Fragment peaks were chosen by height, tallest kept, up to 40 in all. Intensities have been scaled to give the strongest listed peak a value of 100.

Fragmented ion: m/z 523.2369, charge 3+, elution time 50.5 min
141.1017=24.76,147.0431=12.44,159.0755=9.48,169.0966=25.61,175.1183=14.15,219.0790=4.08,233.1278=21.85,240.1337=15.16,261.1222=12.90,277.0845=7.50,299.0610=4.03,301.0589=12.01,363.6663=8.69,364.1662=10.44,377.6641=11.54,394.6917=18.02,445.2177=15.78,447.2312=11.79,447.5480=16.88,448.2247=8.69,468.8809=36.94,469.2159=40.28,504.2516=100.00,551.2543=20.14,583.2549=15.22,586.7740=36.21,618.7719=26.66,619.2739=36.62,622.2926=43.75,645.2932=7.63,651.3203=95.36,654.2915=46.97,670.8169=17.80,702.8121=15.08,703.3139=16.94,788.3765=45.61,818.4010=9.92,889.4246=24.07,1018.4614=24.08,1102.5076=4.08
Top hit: YPAAM[Oxidation]ETHFGGSQR - 0.99
Modified residues: oxidation on M5
Formula: C67H98N20O22S
Theoretical neutral mass: 1566.6885 Da
Precursor mass error: +0.2 ppm
Intensity explained: 88%
Cleavages seen: 11 of 13
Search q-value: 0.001
Protein: McrA (mcrA, G3EKH7)
Protein positions: 64-77
Measured neutral mass: 1566.689 Da
Residues whose order the peaks leave open: G11-Q13
Peak assignments: 175.1183 = y1+; 447.2312 = y4+; 504.2516 = y5+; 651.3203 = y6+; 788.3765 = y7+; 394.6917 = y7++; 889.4246 = y8+; 445.2177 = y8++; 1018.4614 = y9+; 583.2549 = y10++; 618.7719 = y11++; 654.2915 = y12++; 702.8121 = y13++; 468.8809 = y13+++; 261.1222 = b2+; 551.2543 = y10-CH4SO++; 586.7740 = y11-CH4SO++; 622.2926 = y12-CH4SO++; 645.2932 = y12-H2O++; 670.8169 = y13-CH4SO++; 233.1278 = a2+; 141.1017 = int. PA-CO; 169.0966 = int. PA; 219.0790 = int. AM[Oxidation]; 240.1337 = int. PAA; 277.0845 = int. M[Oxidation]E; 469.2159 = y13+++ 13C; 619.2739 = y11++ 13C; 703.3139 = y13++ 13C

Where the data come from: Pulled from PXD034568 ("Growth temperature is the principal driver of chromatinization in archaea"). Conditions of this sample: organism: Methanomassiliicoccus luminyensis; strain: DSM 25720; material: cells; extract: whole cell extract; time: 10 days growth. Protease used: trypsin. Instrument: Q Exactive (fragmentation by HCD).